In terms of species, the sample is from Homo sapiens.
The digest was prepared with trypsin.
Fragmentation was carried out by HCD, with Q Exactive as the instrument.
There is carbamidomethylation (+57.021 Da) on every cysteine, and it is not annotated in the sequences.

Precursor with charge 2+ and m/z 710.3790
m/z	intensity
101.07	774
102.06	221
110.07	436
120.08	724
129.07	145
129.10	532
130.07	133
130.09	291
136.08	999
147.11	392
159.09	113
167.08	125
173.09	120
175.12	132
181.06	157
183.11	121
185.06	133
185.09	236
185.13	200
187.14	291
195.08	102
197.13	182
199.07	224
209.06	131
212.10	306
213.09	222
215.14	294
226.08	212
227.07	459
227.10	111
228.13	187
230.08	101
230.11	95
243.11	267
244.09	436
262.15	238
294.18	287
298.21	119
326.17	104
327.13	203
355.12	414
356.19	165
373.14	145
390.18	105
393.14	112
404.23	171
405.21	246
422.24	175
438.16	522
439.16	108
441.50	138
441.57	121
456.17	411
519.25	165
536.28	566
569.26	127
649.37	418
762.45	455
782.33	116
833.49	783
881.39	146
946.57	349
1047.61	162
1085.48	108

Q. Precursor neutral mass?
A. By the relation M = (m/z − 1.00728) × 2, M is 1418.743 Da.

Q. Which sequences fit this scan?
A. EDQTLALLNQFK (high)

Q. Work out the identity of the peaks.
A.
y1+ 147.11
y2+ 294.18
y3+ 422.24
y4+ 536.28
y5+ 649.37
y6+ 762.45
y7+ 833.49
y8+ 946.57
y9+ 1047.61
b3+ 373.14
y1-H2O+ 129.10
y1-NH3+ 130.09
y3-H2O+ 404.23
y3-NH3+ 405.21
y4-NH3+ 519.25
b2-H2O+ 227.07
b3-H2O+ 355.12
b4-H2O+ 456.17
b5-H2O+ 569.26
a1+ 102.06
internal-LA 185.13
internal-TL-CO 187.14
internal-TL-H2O 197.13
internal-QT-H2O 212.10
internal-TL 215.14
internal-LN 228.13
internal-QT 230.11
internal-NQ 243.11
internal-DQ 244.09
internal-LAL 298.21
internal-LNQ 356.19
internal-NQF 390.18
Q immonium 101.07
F immonium 120.08

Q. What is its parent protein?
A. Spliceosome-associated protein CWC27 homolog (CWC27, Q6UX04), residues 382 to 393.

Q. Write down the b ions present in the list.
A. b3.

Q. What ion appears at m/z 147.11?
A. The m/z 147.11 peak is y1+, meaning the last residue (K), charge 1+.

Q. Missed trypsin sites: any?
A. None were missed.